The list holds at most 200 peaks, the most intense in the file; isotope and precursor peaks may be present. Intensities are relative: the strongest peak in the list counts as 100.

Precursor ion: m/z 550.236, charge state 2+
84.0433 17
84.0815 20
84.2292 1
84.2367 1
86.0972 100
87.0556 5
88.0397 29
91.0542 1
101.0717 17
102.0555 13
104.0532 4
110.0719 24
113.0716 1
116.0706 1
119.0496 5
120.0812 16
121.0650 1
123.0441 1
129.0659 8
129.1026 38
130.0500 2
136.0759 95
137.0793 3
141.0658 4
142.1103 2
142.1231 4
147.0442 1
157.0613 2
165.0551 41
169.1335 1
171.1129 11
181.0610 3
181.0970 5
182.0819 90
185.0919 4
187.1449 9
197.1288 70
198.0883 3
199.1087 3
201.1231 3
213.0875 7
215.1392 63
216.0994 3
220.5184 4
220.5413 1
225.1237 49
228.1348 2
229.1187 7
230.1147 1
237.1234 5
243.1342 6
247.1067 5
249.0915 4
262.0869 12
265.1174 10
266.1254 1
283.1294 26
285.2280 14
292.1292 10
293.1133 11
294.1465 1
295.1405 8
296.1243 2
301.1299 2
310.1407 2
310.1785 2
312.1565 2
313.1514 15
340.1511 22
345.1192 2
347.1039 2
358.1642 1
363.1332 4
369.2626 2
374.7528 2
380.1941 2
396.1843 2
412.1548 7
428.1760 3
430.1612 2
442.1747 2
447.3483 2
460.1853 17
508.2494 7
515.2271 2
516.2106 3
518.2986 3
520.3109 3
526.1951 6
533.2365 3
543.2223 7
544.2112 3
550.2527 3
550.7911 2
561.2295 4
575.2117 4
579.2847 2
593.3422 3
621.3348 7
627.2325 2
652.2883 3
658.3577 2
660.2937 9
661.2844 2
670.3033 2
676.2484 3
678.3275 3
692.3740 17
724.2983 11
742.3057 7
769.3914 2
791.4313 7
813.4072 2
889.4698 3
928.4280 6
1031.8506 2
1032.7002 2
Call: ELDPTNM[Oxidation]TY, 0.99
Formula: C46H70N10O19S
Monoisotopic mass: 1098.4539 Da
Share of listed intensity explained: 59%
Taxon: Homo sapiens
Observed mass: 1098.457 Da
Peak labels: 86.0972 immonium L/I; 136.0759 immonium Y; 182.0819 y1+; 215.1392 a2+; 225.1237 b2-H2O+; 88.0397 immonium D; 283.1294 y2+; 340.1511 b3-H2O+; 84.0433 immonium E-H2O; 460.1853 int PTNM[Oxidation]; 313.1514 int PTN; 102.0555 a1+; 262.0869 int NM[Oxidation]; 724.2983 y6-H2O+; 171.1129 int PT-CO; 265.1174 y2-H2O+; 295.1405 int PTN-H2O; 742.3057 y6+; 412.1548 y3-H2O+; 229.1187 int LD; 213.0875 int DP; 243.1342 b2+; 526.1951 y4-H2O+; 87.0556 immonium N; 181.0970 int PT-H2O; 104.0532 immonium M; 249.0915 int M[Oxidation]T; 363.1332 int TNM[Oxidation]; 185.0919 int DP-CO; 428.1760 int DPTN; 544.2112 y4+; 201.1231 int LD-CO; 137.0793 immonium Y isotope; 198.0883 int TN-H2O; 652.2883 b6-H2O+; 199.1087 int PT; 216.0994 int TN; 670.3033 b6+; 627.2325 y5-H2O+; 430.1612 y3+; 358.1642 b3+

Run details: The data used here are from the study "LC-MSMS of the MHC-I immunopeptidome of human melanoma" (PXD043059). The sample originates from Homo sapiens. The sample: extract: MHC class I immunoprecipitated peptides. The peptides under study were measured in the absence of a protease digestion step. Acquisition instrument: orbitrap.